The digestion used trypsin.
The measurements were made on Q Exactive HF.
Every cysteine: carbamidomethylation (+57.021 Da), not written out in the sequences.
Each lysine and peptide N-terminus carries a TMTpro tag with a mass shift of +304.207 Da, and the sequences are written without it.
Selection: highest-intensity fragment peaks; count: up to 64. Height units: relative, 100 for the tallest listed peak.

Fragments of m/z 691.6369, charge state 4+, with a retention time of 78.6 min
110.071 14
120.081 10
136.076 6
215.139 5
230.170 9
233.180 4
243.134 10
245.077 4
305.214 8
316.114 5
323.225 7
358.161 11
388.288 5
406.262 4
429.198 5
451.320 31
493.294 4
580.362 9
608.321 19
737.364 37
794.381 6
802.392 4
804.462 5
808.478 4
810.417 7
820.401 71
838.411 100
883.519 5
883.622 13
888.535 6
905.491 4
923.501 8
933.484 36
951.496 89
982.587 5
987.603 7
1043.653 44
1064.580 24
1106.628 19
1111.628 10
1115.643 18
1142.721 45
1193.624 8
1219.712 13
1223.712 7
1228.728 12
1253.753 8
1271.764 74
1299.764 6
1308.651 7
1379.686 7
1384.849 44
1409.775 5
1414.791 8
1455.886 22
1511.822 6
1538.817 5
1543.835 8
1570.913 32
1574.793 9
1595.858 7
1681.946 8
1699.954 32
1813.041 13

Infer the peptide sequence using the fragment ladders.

Precursor at m/z 691.6369 and 4+, hence neutral mass 2762.518 Da.

In the y series, reading runs from the C-terminus and begins at water plus a proton (19.018):
y1 451.320: +432.302 = K(+304.21)
y2 883.622: +432.302 = K(+304.21)
y3 1043.653: +160.031 = C(+57.02)
y4 1142.721: +99.068 = V
y5 1271.764: +129.043 = E
y6 1384.849: +113.085 = L/I
y7 1455.886: +71.037 = A
y8 1570.913: +115.027 = D
y9 1699.954: +129.041 = E
y10 1813.041: +113.087 = L/I
Last y ion to MH+: 950.48 = an unassigned stretch

b ladder from the N-terminus, baseline proton = 1.007:
b1 406.262: +405.255 = T with the terminal +304.21
b2 493.294: +87.032 = S
b3 608.321: +115.027 = D
b4 737.364: +129.043 = E
b5 838.411: +101.047 = T
b6 951.496: +113.085 = L/I
b7 1064.580: +113.084 = L/I
b8 1193.624: +129.044 = E
b9 1308.651: +115.027 = D
b10 1379.686: +71.035 = A

Spectrum assigned to TSDETLLEDAIEVCKK (calc. 2762.519 Da). The steps do not tell L from I, so the letters chosen there are not shown by the ladders.

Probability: 99%
Fragment annotation: internal TL 215.139; internal LE 243.134; internal DE 245.077; cleaved tag 305.214; internal EDA 316.114; internal LED 358.161; b1 406.262; internal LEDA 429.198; y1 451.320; b2 493.294; b3 608.321; b4 737.364; a5 810.417; b5-H2O 820.401; b5 838.411; y2 883.622; a6 923.501; b6-H2O 933.484; b6 951.496; y3 1043.653; b7 1064.580; y4 1142.721; b8 1193.624; y5-H2O 1253.753; y5 1271.764; b9 1308.651; b10 1379.686; y6 1384.849; y7 1455.886; y8 1570.913; y9-H2O 1681.946; y9 1699.954; y10 1813.041